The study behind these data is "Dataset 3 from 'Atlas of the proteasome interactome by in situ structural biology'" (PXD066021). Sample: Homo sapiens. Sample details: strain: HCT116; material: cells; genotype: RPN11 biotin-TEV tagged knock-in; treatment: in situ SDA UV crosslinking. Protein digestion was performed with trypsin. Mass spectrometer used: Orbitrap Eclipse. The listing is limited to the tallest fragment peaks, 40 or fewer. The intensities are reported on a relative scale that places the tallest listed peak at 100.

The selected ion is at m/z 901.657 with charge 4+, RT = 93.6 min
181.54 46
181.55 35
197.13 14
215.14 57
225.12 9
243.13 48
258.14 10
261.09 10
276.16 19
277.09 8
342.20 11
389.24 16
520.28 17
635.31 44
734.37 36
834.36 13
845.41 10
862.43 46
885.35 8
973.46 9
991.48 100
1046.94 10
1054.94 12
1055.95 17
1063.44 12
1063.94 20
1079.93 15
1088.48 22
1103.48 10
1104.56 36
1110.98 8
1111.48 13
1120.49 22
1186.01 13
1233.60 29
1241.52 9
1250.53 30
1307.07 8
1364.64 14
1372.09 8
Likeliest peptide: EIVPYNM[Oxidation]AH[Oxidation]NAEHEAC[Carbamidomethyl]DLLMEIEQVDMLEK 30% / EIVPYNM[Oxidation]AHNAEH[Oxidation]EAC[Carbamidomethyl]DLLMEIEQVDMLEK 30% / EIVP[Oxidation]YNM[Oxidation]AHNAEHEAC[Carbamidomethyl]DLLMEIEQVDMLEK 25% / none of these 15%
Organism: Homo sapiens
Fragment assignments for the leading candidate: y2+ +EK = 276.16, y3+ +L = 389.24, y4+ +M = 520.28, y5+ +D = 635.31, y6+ +V = 734.37, y7+ +Q = 862.43, y8+ +E = 991.48, y9+ +I = 1104.56, y10+ +E = 1233.60, y11+ +M = 1364.64, b2+ +EI = 243.13, b3+ +V = 342.20, b14++ = 834.36, b18++ = 1063.94, b19++ +L = 1120.49, b20++ +M = 1186.01, b21++ +E = 1250.53, b22++ +I = 1307.07, y2-H2O+ = 258.14, y7-NH3+ = 845.41, y8-H2O+ = 973.46, b2-H2O+ = 225.12, b18-H2O++ = 1054.94, b19-H2O++ = 1111.48, b21-H2O++ = 1241.52, a2+ = 215.14, internal VP = 197.13, internal ME = 261.09